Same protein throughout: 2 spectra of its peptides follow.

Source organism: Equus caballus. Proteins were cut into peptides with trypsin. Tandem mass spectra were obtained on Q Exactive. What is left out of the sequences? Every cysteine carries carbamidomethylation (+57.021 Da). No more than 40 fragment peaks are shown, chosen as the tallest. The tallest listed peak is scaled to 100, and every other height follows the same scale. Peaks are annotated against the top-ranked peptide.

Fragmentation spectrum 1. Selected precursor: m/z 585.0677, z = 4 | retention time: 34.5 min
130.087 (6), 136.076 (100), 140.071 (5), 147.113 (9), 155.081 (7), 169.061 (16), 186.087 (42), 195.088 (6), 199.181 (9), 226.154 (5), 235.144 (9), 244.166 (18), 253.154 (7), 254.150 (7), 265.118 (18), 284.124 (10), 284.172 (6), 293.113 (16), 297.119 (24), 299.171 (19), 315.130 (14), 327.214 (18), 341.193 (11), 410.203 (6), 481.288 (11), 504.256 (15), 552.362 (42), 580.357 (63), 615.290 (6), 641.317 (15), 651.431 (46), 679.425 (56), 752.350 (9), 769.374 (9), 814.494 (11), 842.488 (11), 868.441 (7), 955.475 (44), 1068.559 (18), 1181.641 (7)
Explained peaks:
- y1-NH3, 130.087
- imm Y, 136.076
- y1, 147.113
- internal PG, 155.081
- internal GQ, 186.087
- internal GH, 195.088
- internal PGV, 254.150
- internal YE-CO, 265.118
- y2, 284.172
- internal YE, 293.113
- internal EGQ-H2O, 297.119
- internal GQL, 299.171
- internal EGQ, 315.130
- b3, 327.214
- y3, 341.193
- b5, 481.288
- y4, 504.256
- a6, 552.362
- b6, 580.357
- y5, 641.317
- a7, 651.431
- b7, 679.425
- y6-NH3, 752.350
- y6, 769.374
- a8, 814.494
- b8, 842.488
- y7, 868.441
- y8, 955.475
- y9, 1068.559
- y10, 1181.641
Putative peptide: GLRPGVVYEGQLISVQHYGHK
Assignment confidence: near certain, 99%

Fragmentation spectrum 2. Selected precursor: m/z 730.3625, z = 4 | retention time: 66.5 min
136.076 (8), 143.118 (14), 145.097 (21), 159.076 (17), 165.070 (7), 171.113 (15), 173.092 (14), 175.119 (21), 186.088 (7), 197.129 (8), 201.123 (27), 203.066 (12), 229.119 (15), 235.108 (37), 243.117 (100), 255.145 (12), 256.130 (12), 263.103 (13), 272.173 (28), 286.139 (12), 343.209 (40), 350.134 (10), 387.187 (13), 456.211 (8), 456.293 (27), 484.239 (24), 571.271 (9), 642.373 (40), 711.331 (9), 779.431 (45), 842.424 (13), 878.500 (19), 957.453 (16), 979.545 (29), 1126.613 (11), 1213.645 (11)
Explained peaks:
- internal GL-CO, 143.118
- internal TA-CO, 145.097
- b2, 159.076
- internal GL, 171.113
- internal TA, 173.092
- y1, 175.119
- internal AN, 186.088
- internal TV, 201.123
- internal DS, 203.066
- internal LD, 229.119
- internal FS, 235.108
- y2-NH3, 255.145
- internal PTG, 256.130
- internal DF, 263.103
- y2, 272.173
- internal GLD, 286.139
- y3, 343.209
- internal DFS, 350.134
- b4, 387.187
- b5-H2O, 456.211
- y4, 456.293
- internal PTGID, 484.239
- b6, 571.271
- y5, 642.373
- b8-H2O, 711.331
- y6, 779.431
- b9, 842.424
- y7, 878.500
- b10, 957.453
- y8, 979.545
- y9, 1126.613
- y10, 1213.645
Putative peptide: TGLDSPTGIDFSDITANSFTVHWIAPR
Assignment confidence: near certain, 99%

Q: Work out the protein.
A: Fibronectin (FN1, Q28377).